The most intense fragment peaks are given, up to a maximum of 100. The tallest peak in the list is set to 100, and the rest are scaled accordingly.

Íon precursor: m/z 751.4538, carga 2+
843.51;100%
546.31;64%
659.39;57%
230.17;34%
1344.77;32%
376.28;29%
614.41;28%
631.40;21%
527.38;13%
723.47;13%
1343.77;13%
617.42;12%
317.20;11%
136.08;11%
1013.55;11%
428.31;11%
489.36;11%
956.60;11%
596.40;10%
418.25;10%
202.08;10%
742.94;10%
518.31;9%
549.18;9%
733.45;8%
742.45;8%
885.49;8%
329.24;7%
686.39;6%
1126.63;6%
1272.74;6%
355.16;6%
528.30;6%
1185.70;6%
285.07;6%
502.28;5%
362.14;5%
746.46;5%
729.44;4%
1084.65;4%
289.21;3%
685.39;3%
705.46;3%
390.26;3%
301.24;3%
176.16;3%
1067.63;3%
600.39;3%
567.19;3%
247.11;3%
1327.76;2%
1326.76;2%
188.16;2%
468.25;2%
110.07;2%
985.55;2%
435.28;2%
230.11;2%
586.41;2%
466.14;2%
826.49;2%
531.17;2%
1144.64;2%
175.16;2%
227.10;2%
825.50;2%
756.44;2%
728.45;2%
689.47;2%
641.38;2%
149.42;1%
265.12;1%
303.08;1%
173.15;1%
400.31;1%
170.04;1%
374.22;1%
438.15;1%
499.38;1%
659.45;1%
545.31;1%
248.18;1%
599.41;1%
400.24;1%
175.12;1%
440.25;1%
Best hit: (tmt)-STQIPEQIK(tmt) (prob. 0.80); or (tmt)-STQLPEQIK(tmt) (prob. 0.15)
The I/L forms fit the peaks equally well.
Precursor neutral mass: 1500.893 Da
Fragment ions (first sequence):
843.51: y5
546.31: b3
659.39: b4
230.17: whole tag
376.28: y1
631.40: a4
617.42: y3
317.20: b1
1013.55: b7
489.36: y2
956.60: y6
418.25: b2
742.94: p-NH3(2+)
518.31: a3
742.45: p-H2O(2+)
885.49: b6
1126.63: b8
355.16: internal PEQ
528.30: b3-H2O
1185.70: y8
746.46: y4
729.44: y4-NH3
1084.65: y7
289.21: a1
390.26: a2
1067.63: y7-NH3
600.39: y3-NH3
468.25: internal QIPE
985.55: a7
230.11: internal TQ
826.49: y5-NH3
227.10: internal PE
825.50: y5-H2O
756.44: b5
728.45: y4-H2O
641.38: b4-H2O
599.41: y3-H2O
400.24: b2-H2O
440.25: internal TQIP

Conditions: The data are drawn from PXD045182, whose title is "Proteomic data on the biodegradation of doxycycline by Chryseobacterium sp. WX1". Species sampled: Chryseobacterium sp. P567. Digested with trypsin. Instrument = Orbitrap Exploris 480; fragmentation = HCD.